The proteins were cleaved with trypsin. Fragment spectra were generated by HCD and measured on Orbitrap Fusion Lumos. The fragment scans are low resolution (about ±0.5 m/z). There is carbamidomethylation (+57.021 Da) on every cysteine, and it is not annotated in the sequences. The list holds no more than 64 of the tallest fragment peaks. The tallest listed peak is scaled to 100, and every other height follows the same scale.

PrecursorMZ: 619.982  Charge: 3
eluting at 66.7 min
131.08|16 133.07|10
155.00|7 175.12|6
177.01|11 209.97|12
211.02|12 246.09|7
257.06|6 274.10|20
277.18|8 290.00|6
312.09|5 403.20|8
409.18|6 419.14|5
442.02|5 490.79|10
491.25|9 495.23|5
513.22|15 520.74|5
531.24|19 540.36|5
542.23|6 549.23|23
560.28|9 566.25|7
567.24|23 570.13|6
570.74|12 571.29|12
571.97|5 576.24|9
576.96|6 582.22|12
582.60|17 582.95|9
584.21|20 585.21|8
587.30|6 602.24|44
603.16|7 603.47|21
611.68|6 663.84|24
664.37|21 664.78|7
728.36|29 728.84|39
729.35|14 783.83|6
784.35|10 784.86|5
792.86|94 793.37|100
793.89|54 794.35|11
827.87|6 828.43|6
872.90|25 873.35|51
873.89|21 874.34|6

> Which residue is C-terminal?
Arginine, R.

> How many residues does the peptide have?
The peptide is 16 residues long.

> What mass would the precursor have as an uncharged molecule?
Neutral mass: 1856.924 Da; formula: (m/z − 1.00728) × 3.

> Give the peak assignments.
y1 +R = 175.12; y5 = 513.22; y9 2+ = 490.79; y10 2+ +C = 570.74; y12 2+ +SV = 663.84; y13 2+ +E = 728.84; y14 2+ +E = 793.37; y15 2+ +C = 873.35; y15 3+ = 582.60; b2 +LC = 274.10; b3 +E = 403.20; y5-H2O = 495.23

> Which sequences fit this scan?
LCEESVCPTRIPVAAR
Estimated confidence: confident, 99%